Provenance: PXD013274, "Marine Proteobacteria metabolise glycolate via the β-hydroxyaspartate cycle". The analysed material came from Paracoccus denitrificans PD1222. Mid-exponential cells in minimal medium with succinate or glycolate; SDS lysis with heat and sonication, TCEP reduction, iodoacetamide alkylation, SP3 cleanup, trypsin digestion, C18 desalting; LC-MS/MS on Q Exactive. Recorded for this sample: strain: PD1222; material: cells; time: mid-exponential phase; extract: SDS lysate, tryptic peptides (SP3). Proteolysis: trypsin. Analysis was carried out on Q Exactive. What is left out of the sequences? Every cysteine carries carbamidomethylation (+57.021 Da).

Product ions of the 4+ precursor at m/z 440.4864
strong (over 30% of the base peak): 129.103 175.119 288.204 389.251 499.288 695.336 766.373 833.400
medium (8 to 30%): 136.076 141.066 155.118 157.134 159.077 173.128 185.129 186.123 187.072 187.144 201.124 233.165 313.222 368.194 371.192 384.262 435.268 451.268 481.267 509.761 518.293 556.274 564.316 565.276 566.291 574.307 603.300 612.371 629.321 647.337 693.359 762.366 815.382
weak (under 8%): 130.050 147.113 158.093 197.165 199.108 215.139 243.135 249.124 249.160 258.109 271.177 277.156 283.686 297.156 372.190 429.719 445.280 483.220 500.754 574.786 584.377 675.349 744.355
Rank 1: KLAADLEGKADEETIR, probability 0.99
PTMs: none
Elemental formula: C74H127N21O28
Calculated mass: 1757.9159 Da
Cleavages seen: 12 of 15
Protein: DUF1476 domain-containing protein (Pden_2862, A1B602)
Protein's organism: Paracoccus denitrificans
Fragment annotation: 175.119 (y1), 288.204 (y2), 389.251 (y3), 518.293 (y4), 647.337 (y5), 762.366 (y6), 833.400 (y7), 509.761 (y9(2+)), 313.222 (b3), 384.262 (b4), 499.288 (b5), 612.371 (b6), 158.093 (y1-17), 271.177 (y2-17), 186.123 (y3-18(2+)), 629.321 (y5-18), 744.355 (y6-18), 815.382 (y7-18), 500.754 (y9-18(2+)), 565.276 (y10-18(2+)), 584.377 (a6), 157.134 (int. LA-28), 159.077 (int. AD-28), 185.129 (int. LA), 187.072 (int. AD), 187.144 (int. TI-28), 215.139 (int. TI), 243.135 (int. LE), 258.109 (int. AAD), 371.192 (int. LAAD), 372.190 (int. GKAD)